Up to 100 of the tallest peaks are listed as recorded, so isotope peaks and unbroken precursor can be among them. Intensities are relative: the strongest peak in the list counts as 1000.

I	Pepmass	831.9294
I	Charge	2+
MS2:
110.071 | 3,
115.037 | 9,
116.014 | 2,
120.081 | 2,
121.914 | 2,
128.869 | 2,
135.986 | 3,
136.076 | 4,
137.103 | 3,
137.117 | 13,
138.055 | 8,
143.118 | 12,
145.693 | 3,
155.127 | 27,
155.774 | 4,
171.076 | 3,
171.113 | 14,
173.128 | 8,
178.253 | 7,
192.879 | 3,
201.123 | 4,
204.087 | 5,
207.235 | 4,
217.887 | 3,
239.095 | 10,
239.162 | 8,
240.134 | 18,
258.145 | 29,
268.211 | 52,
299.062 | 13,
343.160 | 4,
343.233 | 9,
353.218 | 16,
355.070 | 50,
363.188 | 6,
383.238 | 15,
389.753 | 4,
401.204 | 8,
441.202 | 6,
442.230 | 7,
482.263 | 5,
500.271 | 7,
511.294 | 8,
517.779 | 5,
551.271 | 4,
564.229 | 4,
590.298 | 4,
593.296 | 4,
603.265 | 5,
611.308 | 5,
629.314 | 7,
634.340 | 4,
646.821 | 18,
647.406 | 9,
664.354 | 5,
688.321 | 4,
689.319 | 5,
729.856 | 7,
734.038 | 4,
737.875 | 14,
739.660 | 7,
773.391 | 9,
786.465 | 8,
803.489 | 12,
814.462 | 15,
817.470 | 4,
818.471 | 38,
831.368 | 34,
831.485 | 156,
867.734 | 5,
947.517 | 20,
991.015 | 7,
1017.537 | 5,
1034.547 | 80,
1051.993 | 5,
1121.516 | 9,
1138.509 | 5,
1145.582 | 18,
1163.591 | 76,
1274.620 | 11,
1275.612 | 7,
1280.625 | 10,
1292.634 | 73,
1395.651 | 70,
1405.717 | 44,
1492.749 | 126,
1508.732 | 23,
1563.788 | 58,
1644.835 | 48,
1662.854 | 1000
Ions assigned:
| m/z | ion |
|---|---|
| 155.127 | y1 +K[Label:13C(6)15N(2)] |
| 268.211 | y2 +L |
| 383.238 | y3 +D |
| 511.294 | y4 +Q |
| 647.406 | y5 +K[Label:13C(6)15N(2)] |
| 818.471 | y7 +GN |
| 947.517 | y8 +E |
| 1034.547 | y9 +S |
| 517.779 | y9^2+ |
| 1163.591 | y10 +E |
| 1292.634 | y11 +E |
| 646.821 | y11^2+ |
| 1405.717 | y12 +L |
| 1492.749 | y13 +S |
| 1563.788 | y14 +A |
| 171.113 | b2 +VA |
| 258.145 | b3 +S |
| 500.271 | b5 +LE |
| 629.314 | b6 +E |
| 1280.625 | b12 |
| 1395.651 | b13 +D |
| 1508.732 | b14 +L |
| 137.117 | y1-H2O |
| 1145.582 | y10-H2O |
| 1274.620 | y11-H2O |
| 737.875 | y13-H2O^2+ |
| 773.391 | y14-H2O^2+ |
| 240.134 | b3-H2O |
| 353.218 | b4-H2O |
| 482.263 | b5-H2O |
| 611.308 | b6-H2O |
| 689.319 | b13-H2O^2+ |
| 143.118 | a2 |
| 1662.854 | p |
| 173.128 | SL-CO internal |
| 201.123 | SL internal |
| 401.204 | ASLE internal |
Leading candidate: VASLEESEGNK[Label:13C(6)15N(2)]QDLK[Label:13C(6)15N(2)]
Probability: 0.99
Mods: a heavy SILAC label on K11 and a heavy SILAC label on K15
Molecular formula: C56[13C]12H115N15[15N]4O28
Cleavages seen: 13 of 14
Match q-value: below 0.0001
Protein: Cytoskeleton-associated protein 4 (CKAP4, Q07065)
Organism: Homo sapiens

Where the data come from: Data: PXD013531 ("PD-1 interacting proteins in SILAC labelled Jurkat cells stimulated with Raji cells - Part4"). The sample analysed here came from Homo sapiens. Sample conditions: strain: Jurkat T cells with heavy-labelled Raji B cells; material: PD-1-OST affinity-purified complexes from cell lysate; extract: Strep-Tactin affinity purification. Proteolytic enzyme: trypsin. The measurements were made on Orbitrap Fusion Lumos. Peaks come from MaxQuant's processed lists, in which most multiply charged fragments are given as 1+.